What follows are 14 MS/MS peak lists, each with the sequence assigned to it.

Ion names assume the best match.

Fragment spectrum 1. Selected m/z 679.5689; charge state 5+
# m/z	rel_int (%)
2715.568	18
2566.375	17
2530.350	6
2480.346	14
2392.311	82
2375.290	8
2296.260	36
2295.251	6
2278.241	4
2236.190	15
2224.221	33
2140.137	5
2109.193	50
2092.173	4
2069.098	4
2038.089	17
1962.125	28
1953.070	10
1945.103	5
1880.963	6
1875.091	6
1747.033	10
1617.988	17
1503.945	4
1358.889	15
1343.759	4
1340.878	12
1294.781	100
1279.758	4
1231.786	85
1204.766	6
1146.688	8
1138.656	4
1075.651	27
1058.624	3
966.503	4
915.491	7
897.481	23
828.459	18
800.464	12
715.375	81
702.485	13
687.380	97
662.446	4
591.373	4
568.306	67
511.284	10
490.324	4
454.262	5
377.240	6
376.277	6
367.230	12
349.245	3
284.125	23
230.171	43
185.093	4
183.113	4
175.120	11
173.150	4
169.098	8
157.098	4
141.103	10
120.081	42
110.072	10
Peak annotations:
- a5, 687.380
- y17, 2392.311
- b5, 715.375
- b4, 568.306
- y14, 2109.193
- cleaved tag, 230.171
- imm(F), 120.081
- y15, 2224.221
- y13, 1962.125
- y7, 1075.651
- b7-H2O, 897.481
- internal PAD, 284.125
- b6, 828.459
- y10, 1617.988
- y19, 2566.375
- y4, 702.485
- b1, 367.230
- a6, 800.464
- y1, 175.120
- imm(H), 110.072
- b3, 511.284
- y11, 1747.033
- internal PA-CO, 141.103
- internal PA, 169.098
- y8, 1146.688
- y17-NH3, 2375.290
- b7, 915.491
- y12, 1875.091
- y16, 2295.251
- b2, 454.262
- y13-NH3, 1945.103
- y16-NH3, 2278.241
- y14-NH3, 2092.173
- y9, 1503.945
- internal SP-CO, 157.098
- internal SP, 185.093
- y7-NH3, 1058.624
Candidates:
- [TMT6plex]-HSGGFLSSPADFSQENK[TMT6plex]APFEAVK[TMT6plex]R, 0.99

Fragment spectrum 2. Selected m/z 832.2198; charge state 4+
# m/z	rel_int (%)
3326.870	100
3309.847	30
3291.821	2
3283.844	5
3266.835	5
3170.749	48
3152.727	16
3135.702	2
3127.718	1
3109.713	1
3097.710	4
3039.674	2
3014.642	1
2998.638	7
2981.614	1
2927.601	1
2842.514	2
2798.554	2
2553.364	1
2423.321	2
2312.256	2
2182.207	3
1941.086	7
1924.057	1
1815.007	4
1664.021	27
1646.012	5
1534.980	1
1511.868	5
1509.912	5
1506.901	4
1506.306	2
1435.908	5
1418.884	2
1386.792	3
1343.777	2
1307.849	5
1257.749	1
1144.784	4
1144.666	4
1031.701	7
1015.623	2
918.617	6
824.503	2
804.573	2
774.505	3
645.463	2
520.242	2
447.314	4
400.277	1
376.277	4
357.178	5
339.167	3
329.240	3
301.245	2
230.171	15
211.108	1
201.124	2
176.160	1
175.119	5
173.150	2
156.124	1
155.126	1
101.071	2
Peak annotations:
- cleaved tag, 230.171
- y1, 175.119
- y11, 1511.868
- b6, 1144.666
- b12, 1815.007
- y17, 2182.207
- b1, 329.240
- b8, 1386.792
- y4, 774.505
- imm(Q), 101.071
- b18, 2423.321
- a1, 301.245
- y9, 1343.777
- y3, 645.463
- b5, 1015.623
- b7, 1257.749
- b2, 400.277
Candidates:
- [TMT6plex]-VAEK[TMT6plex]EELEQGSRPAPTLEEEK[TMT6plex]IR, 0.90

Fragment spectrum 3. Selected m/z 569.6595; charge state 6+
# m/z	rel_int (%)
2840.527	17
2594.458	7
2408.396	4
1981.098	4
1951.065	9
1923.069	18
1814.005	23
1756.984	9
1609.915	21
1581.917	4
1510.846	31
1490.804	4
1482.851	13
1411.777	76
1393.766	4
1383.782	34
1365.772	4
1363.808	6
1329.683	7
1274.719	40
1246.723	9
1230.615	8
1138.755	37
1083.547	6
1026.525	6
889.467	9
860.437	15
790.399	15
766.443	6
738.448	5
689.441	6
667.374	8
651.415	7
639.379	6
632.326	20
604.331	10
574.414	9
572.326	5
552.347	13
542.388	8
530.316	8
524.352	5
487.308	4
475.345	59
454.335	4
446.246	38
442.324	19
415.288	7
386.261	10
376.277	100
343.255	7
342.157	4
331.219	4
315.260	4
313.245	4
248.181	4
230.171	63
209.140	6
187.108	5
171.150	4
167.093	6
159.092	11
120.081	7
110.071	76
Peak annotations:
- y1, 376.277
- imm(H), 110.071
- b8, 1411.777
- cleaved tag, 230.171
- y2, 475.345
- b7, 1274.719
- b2, 446.246
- a8, 1383.782
- b9, 1510.846
- b12, 1814.005
- b10, 1609.915
- b3, 632.326
- a13, 1923.069
- b5, 860.437
- internal GK[TMT6plex]H, 552.347
- a9, 1482.851
- imm(W), 159.092
- a3, 604.331
- a7, 1246.723
- b11, 1756.984
- b13, 1951.065
- y3, 574.414
- internal DGK[TMT6plex], 530.316
- internal DGK[TMT6plex]H, 667.374
- imm(F), 120.081
- internal GK[TMT6plex], 415.288
- internal GK[TMT6plex]HV, 651.415
- y4, 689.441
- y8, 1363.808
- b8-H2O, 1393.766
- internal K[TMT6plex]E, 487.308
- y10-H2O, 1581.917
- internal FGH, 342.157
- b1, 331.219
Candidates:
- [TMT6plex]-TDWLDGK[TMT6plex]HVVFGHVK[TMT6plex]EGMDVVK[TMT6plex], 0.99

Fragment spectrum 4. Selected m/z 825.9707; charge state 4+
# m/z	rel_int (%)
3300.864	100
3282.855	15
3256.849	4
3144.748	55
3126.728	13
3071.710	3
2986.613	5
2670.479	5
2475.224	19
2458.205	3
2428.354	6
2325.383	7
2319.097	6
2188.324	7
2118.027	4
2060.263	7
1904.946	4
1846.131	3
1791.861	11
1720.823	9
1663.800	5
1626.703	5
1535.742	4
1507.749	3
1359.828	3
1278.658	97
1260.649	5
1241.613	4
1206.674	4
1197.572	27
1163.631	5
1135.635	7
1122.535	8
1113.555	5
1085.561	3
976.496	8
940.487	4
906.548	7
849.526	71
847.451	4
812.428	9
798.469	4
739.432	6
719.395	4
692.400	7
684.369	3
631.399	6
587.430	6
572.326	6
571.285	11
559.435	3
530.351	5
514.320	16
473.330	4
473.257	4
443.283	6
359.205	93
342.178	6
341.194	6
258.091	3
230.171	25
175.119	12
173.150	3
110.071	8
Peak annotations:
- precursor, 3300.864
- cleaved tag, 230.171
- b6, 976.496
- imm(H), 110.071
- y12, 2060.263
- y13, 2188.324
- y14, 2325.383
- y4, 631.399
- b14, 2428.354
- b3, 572.326
- y3, 530.351
- b16, 2670.479
- b7, 1113.555
- y2, 473.330
- b4, 719.395
- b5, 847.451
- b8, 1241.613
- b2, 473.257
- y10, 1846.131
- y8, 1359.828
- a7, 1085.561
Candidates:
- [TMT6plex]-ENVFQEHQTLK[TMT6plex]EK[TMT6plex]ELETGPK[TMT6plex], 0.90

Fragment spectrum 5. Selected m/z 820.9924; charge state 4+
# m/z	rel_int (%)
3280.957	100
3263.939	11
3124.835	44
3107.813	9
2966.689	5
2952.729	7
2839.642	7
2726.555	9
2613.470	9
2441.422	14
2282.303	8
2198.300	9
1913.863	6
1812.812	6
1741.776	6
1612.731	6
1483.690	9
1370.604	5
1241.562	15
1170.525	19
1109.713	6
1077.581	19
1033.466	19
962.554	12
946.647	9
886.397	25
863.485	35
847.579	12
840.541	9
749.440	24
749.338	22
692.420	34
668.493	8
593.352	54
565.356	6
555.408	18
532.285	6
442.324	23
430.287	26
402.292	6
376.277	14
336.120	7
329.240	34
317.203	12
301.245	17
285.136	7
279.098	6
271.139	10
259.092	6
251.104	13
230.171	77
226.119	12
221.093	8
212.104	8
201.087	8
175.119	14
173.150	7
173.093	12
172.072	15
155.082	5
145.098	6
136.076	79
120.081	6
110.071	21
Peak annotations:
- precursor, 3280.957
- imm(Y), 136.076
- cleaved tag, 230.171
- b1, 329.240
- b2, 442.324
- b3, 555.408
- a1, 301.245
- y16, 2441.422
- y1, 376.277
- y3, 847.579
- b6, 840.541
- y4, 946.647
- y13, 2198.300
- y18, 2613.470
- y19, 2726.555
- b4, 668.493
- y21, 2952.729
- y20, 2839.642
- y5, 1109.713
Candidates:
- [TMT6plex]-VIILGDSGVGK[TMT6plex]TSLMNQYVNK[TMT6plex]K[TMT6plex], 0.90

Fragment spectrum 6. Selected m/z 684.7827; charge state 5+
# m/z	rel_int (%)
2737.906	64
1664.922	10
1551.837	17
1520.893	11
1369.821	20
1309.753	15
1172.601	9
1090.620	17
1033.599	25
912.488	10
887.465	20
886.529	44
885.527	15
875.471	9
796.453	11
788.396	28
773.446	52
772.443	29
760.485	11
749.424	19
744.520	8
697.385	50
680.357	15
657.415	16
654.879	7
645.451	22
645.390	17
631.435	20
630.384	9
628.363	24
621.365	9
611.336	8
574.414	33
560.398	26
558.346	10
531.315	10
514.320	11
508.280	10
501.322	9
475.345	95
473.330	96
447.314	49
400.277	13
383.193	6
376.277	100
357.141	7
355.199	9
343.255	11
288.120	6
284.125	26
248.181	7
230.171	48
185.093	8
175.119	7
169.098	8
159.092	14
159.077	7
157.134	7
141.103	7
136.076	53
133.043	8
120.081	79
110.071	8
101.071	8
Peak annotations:
- y1, 376.277
- imm(F), 120.081
- y2, 447.314
- cleaved tag, 230.171
- y18 3+, 772.443
- b5, 788.396
- internal PAD, 284.125
- y3, 560.398
- b4, 628.363
- y4, 631.435
- b6, 887.465
- b2, 400.277
- b3, 514.320
- b1, 343.255
- y10-NH3 2+, 621.365
- y5, 744.520
- b4-NH3, 611.336
- imm(C(cam)), 133.043
- imm(Q), 101.071
- internal PADV, 383.193
Candidates:
- [TMT6plex]-LGNNC[Carbamidomethyl]VFAPADVTSEK[TMT6plex]DVQTALALAK[TMT6plex], 0.90

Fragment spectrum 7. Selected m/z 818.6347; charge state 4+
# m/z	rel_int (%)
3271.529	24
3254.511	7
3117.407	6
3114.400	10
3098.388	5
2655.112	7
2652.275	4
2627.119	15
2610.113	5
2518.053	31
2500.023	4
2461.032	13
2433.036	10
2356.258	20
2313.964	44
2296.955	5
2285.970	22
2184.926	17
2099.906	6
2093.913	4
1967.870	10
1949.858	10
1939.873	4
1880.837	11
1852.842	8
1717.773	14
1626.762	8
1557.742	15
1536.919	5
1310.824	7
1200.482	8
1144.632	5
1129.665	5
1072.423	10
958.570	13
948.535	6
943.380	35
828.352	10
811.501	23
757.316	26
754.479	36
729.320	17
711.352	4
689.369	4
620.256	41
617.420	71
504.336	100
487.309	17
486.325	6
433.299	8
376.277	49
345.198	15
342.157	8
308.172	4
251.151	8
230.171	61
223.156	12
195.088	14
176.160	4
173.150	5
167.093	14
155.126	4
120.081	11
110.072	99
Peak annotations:
- y2, 504.336
- imm(H), 110.072
- y3, 617.420
- cleaved tag, 230.171
- y1, 376.277
- b15, 2313.964
- b3, 620.256
- y4, 754.479
- b6, 943.380
- b17, 2518.053
- b4, 757.316
- precursor, 3271.529
- y5, 811.501
- a15, 2285.970
- a4, 729.320
- y2-NH3, 487.309
- b14, 2184.926
- b9, 1557.742
- a18, 2627.119
- b1, 345.198
- internal GH-CO, 167.093
- internal GH, 195.088
- b10, 1717.773
- b16, 2461.032
- y6, 958.570
- internal HI-CO, 223.156
- b11, 1880.837
- imm(F), 120.081
- b7, 1072.423
- b5, 828.352
- a16, 2433.036
- b12, 1967.870
- b12-H2O, 1949.858
- a11, 1852.842
- b8, 1200.482
- internal HI, 251.151
- internal FGH, 342.157
- b18, 2655.112
- y2-H2O, 486.325
- y8, 1144.632
- b15-NH3, 2296.955
- y18, 2652.275
- b17-H2O, 2500.023
- internal GHI, 308.172
- a12, 1939.873
Candidates:
- [TMT6plex]-DC[Carbamidomethyl]DHADEQK[TMT6plex]C[Carbamidomethyl]YSC[Carbamidomethyl]GEFGHIQK[TMT6plex], 0.99

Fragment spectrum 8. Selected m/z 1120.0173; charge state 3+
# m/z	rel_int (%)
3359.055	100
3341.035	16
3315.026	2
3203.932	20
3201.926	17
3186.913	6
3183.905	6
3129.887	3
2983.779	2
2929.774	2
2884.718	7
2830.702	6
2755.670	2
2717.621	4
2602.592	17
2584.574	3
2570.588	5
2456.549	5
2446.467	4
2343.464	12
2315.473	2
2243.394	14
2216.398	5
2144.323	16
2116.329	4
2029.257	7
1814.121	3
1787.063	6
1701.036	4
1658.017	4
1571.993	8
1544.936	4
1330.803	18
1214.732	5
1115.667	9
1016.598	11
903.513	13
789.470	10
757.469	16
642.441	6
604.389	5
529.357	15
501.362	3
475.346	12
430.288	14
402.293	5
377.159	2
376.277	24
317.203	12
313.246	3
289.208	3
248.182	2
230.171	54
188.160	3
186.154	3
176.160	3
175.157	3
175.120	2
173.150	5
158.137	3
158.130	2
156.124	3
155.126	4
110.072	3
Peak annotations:
- cleaved tag, 230.171
- y1, 376.277
- b8, 1330.803
- b5, 757.469
- b13, 2144.323
- b3, 529.357
- b2, 430.288
- b14, 2243.394
- y6, 903.513
- y2, 475.346
- b1, 317.203
- y7, 1016.598
- y5, 789.470
- y8, 1115.667
- y10, 1571.993
- b12, 1787.063
- b4, 642.441
- y9, 1214.732
- y3, 604.389
- a2, 402.293
- y11, 1701.036
- a13, 2116.329
- b10, 1544.936
- b11, 1658.017
- y12, 1814.121
- a1, 289.208
- a3, 501.362
- y17-NH3, 2584.574
Candidates:
- [TMT6plex]-SLVLDTK[TMT6plex]DLTIEK[TMT6plex]VVINGQEVK[TMT6plex], 0.99

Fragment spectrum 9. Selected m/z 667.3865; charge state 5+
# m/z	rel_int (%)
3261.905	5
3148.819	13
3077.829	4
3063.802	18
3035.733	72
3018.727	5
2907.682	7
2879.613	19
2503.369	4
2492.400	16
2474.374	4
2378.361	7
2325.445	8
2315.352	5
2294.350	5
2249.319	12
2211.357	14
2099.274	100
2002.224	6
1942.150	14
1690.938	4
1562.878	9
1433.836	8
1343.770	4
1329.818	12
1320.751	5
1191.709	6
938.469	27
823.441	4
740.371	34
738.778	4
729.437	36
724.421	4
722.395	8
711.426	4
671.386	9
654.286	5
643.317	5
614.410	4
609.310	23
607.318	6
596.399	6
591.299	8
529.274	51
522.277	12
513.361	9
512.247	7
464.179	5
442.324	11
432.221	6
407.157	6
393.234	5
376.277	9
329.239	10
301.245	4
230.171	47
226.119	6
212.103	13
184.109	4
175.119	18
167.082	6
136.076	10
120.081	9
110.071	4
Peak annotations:
- cleaved tag, 230.171
- b5, 729.437
- y1, 175.119
- b2, 442.324
- b1, 329.239
- imm(Y), 136.076
- b3, 513.361
- y11, 1562.878
- y6, 671.386
- y10, 1433.836
- b4-H2O, 596.399
- y8, 1191.709
- y9, 1320.751
- b4, 614.410
- y17-NH3, 2474.374
- b5-H2O, 711.426
- y12, 1690.938
- a1, 301.245
Candidates:
- [TMT6plex]-VIATDINESK[TMT6plex]LQELEK[TMT6plex]YPGIQTR, 0.99

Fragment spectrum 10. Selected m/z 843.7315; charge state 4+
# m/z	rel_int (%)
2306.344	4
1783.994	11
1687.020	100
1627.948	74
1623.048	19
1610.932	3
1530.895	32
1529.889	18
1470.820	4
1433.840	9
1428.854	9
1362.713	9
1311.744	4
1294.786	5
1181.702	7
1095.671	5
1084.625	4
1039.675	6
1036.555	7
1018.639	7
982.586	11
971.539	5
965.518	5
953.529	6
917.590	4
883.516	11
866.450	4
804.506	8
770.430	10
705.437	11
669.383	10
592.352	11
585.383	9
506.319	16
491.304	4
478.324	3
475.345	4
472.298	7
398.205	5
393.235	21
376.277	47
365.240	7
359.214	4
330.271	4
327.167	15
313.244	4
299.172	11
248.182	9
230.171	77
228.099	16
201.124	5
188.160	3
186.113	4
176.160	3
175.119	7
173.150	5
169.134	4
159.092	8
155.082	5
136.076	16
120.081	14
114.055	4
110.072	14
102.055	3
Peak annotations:
- cleaved tag, 230.171
- y11, 1627.948
- y1, 376.277
- y10, 1530.895
- b2, 228.099
- imm(Y), 136.076
- b3, 327.167
- y13-H2O 2+, 883.516
- a3, 299.172
- y9, 1433.840
- b10, 1362.713
- b7-H2O, 953.529
- b4, 398.205
- b7, 971.539
- b1, 114.055
- b8, 1084.625
- y11-NH3, 1610.932
- imm(E), 102.055
Candidates:
- [Acetyl]-ANVADTK[TMT6plex]LYDILGVPPGASENELK[TMT6plex]K[TMT6plex], 0.90

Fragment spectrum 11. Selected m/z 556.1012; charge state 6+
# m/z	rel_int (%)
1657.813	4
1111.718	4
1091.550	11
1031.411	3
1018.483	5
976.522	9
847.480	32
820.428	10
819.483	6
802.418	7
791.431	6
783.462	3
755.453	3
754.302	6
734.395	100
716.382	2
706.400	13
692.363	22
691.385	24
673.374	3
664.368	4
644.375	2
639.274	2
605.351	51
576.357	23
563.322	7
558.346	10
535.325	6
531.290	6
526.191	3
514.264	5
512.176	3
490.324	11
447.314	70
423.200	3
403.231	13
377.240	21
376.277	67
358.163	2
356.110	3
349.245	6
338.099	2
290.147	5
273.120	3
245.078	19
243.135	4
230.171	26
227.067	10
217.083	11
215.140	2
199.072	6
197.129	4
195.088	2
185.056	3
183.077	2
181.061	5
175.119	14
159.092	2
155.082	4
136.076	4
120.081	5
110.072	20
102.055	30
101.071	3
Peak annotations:
- imm(E), 102.055
- cleaved tag, 230.171
- b3, 692.363
- b1, 377.240
- imm(H), 110.072
- y1, 175.119
- y3, 403.231
- b2, 563.322
- a1, 349.245
- b4, 791.431
- a2, 535.325
- y4, 531.290
- y2, 290.147
- y9, 1018.483
- imm(F), 120.081
- y4-NH3, 514.264
- a3, 664.368
- imm(Y), 136.076
- b12, 1657.813
- internal HGID, 423.200
- imm(Q), 101.071
- y2-NH3, 273.120
- imm(W), 159.092
- y5, 644.375
Candidates:
- [TMT6plex]-FWEVISDEHGIDPTGTYHGDSDLQLDR, 0.90

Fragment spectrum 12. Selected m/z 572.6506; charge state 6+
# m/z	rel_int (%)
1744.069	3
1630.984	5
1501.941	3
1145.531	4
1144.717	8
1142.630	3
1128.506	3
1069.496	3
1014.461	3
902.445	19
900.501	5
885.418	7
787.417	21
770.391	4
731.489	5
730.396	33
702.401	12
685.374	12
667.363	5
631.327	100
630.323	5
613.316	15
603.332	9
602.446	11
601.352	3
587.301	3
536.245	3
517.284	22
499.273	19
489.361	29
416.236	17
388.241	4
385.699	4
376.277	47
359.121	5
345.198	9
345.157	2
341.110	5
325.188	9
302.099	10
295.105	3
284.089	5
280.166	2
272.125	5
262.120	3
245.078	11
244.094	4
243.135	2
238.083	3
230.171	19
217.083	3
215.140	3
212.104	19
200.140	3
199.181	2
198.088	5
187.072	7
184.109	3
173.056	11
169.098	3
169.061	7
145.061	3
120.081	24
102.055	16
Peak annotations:
- b4, 631.327
- y1, 376.277
- b5, 730.396
- y2, 489.361
- imm(F), 120.081
- b3, 517.284
- b6, 787.417
- b7, 902.445
- b3-H2O, 499.273
- cleaved tag, 230.171
- internal PN, 212.104
- b2, 416.236
- imm(E), 102.055
- b4-H2O, 613.316
- a5, 702.401
- internal DE, 245.078
- y3, 602.446
- internal GD, 173.056
- internal GDE, 302.099
- b1, 345.198
- a4, 603.332
- internal PNI, 325.188
- b7-NH3, 885.418
- internal EG, 187.072
- internal EG-H2O, 169.061
- internal GDE-H2O, 284.089
- y4, 731.489
- y10, 1630.984
- internal VGD, 272.125
- internal GDEG, 359.121
- b10, 1145.531
- b6-NH3, 770.391
- internal EN, 244.094
- a2, 388.241
- internal AP, 169.098
- internal ENK[TMT6plex], 601.352
- y9, 1501.941
- b8-NH3, 1014.461
- internal GGF, 262.120
- internal DE-CO, 217.083
- b10-NH3, 1128.506
- internal GD-CO, 145.061
- internal LE-CO, 215.140
- y11, 1744.069
- internal PN-CO, 184.109
- internal LE, 243.135
Candidates:
- [TMT6plex]-DATNVGDEGGFAPNILENK[TMT6plex]EGLELLK[TMT6plex], 0.99

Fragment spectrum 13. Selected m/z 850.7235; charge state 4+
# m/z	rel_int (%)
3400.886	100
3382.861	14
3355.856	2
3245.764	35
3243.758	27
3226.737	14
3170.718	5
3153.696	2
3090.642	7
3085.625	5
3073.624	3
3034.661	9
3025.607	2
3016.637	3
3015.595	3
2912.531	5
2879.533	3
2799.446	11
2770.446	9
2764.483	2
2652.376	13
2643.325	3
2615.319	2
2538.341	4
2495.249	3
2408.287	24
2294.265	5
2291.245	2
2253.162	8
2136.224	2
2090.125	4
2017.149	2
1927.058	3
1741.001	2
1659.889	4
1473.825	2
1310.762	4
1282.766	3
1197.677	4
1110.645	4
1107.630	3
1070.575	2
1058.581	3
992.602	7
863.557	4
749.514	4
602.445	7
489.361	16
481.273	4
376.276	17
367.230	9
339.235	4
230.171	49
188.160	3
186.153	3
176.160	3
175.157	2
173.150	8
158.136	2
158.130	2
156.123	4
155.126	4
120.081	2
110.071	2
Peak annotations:
- cleaved tag, 230.171
- b16, 2408.287
- y1, 376.276
- y2, 489.361
- b1, 367.230
- y3, 602.445
- y6, 992.602
- y13, 2090.125
- b2, 481.273
- b9, 1310.762
- b7, 1110.645
- y4, 749.514
- b12, 1659.889
- b8, 1197.677
- y5, 863.557
- a1, 339.235
- a9, 1282.766
- y7, 1107.630
- y12, 1927.058
- y21-NH3, 3016.637
- b10, 1473.825
- y10, 1741.001
- b13, 2017.149
- imm(H), 110.071
- imm(F), 120.081
Candidates:
- [TMT6plex]-HNGTGGK[TMT6plex]SIYGEK[TMT6plex]FEDENFILK[TMT6plex], 0.99

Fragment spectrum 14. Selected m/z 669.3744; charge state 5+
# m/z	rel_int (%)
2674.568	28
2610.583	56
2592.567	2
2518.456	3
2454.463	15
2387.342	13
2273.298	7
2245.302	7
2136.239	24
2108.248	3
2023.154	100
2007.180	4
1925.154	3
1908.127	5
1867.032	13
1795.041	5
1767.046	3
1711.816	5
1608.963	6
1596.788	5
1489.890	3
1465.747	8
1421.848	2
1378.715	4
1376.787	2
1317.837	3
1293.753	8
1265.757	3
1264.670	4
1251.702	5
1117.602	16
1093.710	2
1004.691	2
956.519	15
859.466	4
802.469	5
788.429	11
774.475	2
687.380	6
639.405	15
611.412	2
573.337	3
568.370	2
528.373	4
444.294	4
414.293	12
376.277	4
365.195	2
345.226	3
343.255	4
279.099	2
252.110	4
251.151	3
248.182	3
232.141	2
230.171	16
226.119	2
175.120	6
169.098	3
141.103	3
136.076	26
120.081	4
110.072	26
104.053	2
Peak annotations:
- b11, 2023.154
- imm(H), 110.072
- b12, 2136.239
- cleaved tag, 230.171
- y9, 956.519
- b14, 2387.342
- y7, 788.429
- b13, 2273.298
- a13, 2245.302
- b8, 1608.963
- y1, 175.120
- y6, 687.380
- b7, 1251.702
- b9, 1795.041
- b10, 1908.127
- y4, 444.294
- imm(F), 120.081
- y8, 859.466
- internal HN, 252.110
- a9, 1767.046
- y3, 345.226
- internal PA-CO, 141.103
- y5, 573.337
- a12, 2108.248
- internal IH, 251.151
- internal PA, 169.098
- internal IHN, 365.195
- y2, 232.141
Candidates:
- [TMT6plex]-FVESK[TMT6plex]SDK[TMT6plex]WIDIHNPATNEVIGR, 0.99

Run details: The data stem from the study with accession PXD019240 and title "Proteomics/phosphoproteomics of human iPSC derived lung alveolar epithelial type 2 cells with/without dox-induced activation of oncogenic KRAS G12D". Origin (species): Homo sapiens. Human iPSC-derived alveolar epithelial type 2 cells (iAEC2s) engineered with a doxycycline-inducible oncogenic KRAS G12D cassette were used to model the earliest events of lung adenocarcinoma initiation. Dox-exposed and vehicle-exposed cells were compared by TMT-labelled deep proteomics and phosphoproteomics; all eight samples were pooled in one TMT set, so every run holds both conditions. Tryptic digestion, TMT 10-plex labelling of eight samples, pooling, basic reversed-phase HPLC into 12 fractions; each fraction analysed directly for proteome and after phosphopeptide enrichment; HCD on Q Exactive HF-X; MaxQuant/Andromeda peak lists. enzyme=trypsin. Which instrument? Q Exactive HF-X. Fragments with a clear isotope pattern were recalculated as singly charged ions.